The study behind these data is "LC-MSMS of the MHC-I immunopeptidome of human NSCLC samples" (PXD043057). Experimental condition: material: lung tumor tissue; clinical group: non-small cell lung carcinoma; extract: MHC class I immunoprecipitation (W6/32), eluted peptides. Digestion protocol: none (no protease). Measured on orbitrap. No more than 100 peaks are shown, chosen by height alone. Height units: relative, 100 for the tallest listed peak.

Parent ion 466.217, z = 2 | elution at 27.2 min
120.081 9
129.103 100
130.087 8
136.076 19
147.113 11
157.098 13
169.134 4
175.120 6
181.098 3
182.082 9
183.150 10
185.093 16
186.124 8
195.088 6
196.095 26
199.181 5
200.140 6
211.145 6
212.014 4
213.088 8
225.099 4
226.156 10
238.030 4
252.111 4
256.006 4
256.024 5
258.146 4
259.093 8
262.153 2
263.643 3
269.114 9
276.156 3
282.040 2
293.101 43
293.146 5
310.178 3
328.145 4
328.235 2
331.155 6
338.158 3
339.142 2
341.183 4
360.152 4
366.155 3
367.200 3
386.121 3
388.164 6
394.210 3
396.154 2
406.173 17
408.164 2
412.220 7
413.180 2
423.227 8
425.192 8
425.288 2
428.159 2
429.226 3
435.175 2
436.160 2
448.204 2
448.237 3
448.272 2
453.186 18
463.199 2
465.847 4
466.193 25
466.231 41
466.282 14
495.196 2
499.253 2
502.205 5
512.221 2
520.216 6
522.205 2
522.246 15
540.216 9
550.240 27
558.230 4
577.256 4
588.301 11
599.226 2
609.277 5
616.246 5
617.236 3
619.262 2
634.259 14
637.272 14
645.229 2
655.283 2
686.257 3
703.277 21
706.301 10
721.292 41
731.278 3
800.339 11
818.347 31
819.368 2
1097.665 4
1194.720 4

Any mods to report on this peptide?
Nope.

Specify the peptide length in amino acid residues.
Its length is 9 residues.

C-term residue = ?
Y, tyrosine.

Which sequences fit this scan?
* LPSNGGHSY	very strong

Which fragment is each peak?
{"182.08": "y1", "269.11": "y2", "406.17": "y3", "463.20": "y4", "520.22": "y5", "634.26": "y6", "721.29": "y7", "818.35": "y8", "211.15": "b2", "412.22": "b4", "388.16": "y3-H2O", "502.21": "y5-H2O", "616.25": "y6-H2O", "617.24": "y6-NH3", "703.28": "y7-H2O", "800.34": "y8-H2O", "394.21": "b4-H2O", "183.15": "a2", "252.11": "GGH internal", "339.14": "GGHS internal", "366.16": "NGGH internal", "413.18": "PSNGG internal", "550.24": "PSNGGH internal", "136.08": "immonium Y"}

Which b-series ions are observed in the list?
b2 and b4.